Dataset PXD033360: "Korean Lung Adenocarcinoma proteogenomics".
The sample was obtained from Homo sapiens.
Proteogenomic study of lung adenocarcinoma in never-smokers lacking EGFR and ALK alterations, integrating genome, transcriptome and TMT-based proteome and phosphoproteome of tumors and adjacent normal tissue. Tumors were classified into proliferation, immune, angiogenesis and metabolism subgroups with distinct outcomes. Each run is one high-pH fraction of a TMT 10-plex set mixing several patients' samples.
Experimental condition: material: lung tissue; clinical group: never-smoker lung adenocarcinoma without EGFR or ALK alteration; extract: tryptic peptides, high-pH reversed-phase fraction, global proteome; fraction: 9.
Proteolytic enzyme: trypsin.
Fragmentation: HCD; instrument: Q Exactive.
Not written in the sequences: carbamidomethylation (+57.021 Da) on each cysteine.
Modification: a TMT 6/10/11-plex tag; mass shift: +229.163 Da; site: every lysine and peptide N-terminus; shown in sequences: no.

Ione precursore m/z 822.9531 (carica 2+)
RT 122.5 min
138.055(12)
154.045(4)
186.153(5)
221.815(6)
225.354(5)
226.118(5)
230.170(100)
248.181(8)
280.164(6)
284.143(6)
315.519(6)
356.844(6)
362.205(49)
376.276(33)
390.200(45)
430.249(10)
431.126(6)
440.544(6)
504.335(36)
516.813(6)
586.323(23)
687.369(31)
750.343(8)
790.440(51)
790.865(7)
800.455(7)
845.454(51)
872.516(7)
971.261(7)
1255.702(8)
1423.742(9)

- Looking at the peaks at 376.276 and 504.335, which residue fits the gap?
  Gap of 128.059 observed, consistent with residue mass 128.059 for glutamine (Q).

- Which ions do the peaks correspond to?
  376.28 y(1) +K, 504.34 y(2) +Q, 845.45 y(5) +PED, 1255.70 y(9), 390.20 b(1) +C, 586.32 b(3) +PV, 687.37 b(4) +T, 800.46 b(5) +I, 362.21 a(1), 230.17 tag ion

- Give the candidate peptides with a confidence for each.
  1. CPVTIPEDQK | firm

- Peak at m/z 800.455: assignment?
  That peak, m/z 800.455, is b(5): the first 5 residues (CPVTI), charge 1+.

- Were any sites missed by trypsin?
  No missed cleavages.

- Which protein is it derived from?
  Poly(A)-specific ribonuclease PARN (PARN, O95453), residues 169 to 178.

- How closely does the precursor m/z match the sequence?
  -2.5 ppm, based on a calculated m/z of 822.9552.